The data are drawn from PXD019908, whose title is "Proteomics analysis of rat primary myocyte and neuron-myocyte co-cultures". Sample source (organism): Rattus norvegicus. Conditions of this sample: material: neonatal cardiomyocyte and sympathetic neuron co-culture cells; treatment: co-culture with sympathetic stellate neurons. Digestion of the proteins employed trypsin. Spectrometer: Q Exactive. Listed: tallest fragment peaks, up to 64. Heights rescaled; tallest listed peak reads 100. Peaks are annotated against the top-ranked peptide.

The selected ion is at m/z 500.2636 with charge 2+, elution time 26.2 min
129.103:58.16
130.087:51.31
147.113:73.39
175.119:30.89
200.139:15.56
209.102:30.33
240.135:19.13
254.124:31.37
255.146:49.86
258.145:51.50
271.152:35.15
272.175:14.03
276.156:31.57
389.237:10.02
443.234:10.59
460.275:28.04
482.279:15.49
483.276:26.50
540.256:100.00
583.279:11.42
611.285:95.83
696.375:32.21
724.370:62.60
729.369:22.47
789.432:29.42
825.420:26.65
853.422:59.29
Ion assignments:
147.113	y1 +K
276.156	y2 +E
389.237	y3 +L
460.275	y4 +A
729.369	y7 +PGN[+0.9840]
271.152	b2 +NR
540.256	b5 +PGN[+0.9840]
611.285	b6 +A
724.370	b7 +L
853.422	b8 +E
129.103	y1-H2O
130.087	y1-NH3
258.145	y2-H2O
254.124	b2-NH3
696.375	a7
825.420	a8
Call: NRPGN[+0.9840]ALEK (prob. 0.99)
Mods: deamidation on N5; Elemental formula: C41H70N14O15; Monoisotopic mass: 998.5145 Da; Explained intensity: 75%; Backbone bonds with an ion: 5 of 8; Observed mass: 998.513 Da